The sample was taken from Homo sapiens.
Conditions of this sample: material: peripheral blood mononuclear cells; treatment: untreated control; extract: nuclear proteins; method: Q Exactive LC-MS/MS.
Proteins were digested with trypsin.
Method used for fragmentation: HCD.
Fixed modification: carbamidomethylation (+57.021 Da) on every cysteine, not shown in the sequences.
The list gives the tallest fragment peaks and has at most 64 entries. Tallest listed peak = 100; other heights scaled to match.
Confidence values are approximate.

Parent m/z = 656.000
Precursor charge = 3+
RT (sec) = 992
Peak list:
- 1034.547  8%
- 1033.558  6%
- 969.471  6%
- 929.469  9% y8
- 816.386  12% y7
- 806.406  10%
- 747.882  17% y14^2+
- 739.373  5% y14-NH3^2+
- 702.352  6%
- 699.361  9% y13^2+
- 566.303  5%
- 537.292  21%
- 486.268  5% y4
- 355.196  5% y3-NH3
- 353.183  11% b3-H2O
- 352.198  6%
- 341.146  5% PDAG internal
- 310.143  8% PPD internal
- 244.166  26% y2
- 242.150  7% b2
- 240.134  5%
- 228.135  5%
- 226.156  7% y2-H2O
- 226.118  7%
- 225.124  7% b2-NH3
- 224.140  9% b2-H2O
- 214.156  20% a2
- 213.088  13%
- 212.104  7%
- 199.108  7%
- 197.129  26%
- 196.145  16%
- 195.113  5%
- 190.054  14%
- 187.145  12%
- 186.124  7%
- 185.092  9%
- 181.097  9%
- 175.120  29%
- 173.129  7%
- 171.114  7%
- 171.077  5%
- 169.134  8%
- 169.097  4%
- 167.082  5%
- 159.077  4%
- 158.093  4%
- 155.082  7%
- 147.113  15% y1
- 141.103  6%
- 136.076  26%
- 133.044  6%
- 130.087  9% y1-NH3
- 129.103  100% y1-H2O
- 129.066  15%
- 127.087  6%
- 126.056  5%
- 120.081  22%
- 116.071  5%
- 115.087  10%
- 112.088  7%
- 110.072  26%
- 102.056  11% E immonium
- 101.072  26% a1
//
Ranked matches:
#1 QIQ(+0.98)TPPDAGKLNSENQPK (75%)
#2 QIQTPPDAGKLNSENQPK as its M+1 isotope (20%)
The extra dalton could be deamidation or an isotope peak.
Neutral mass: 1964.978 Da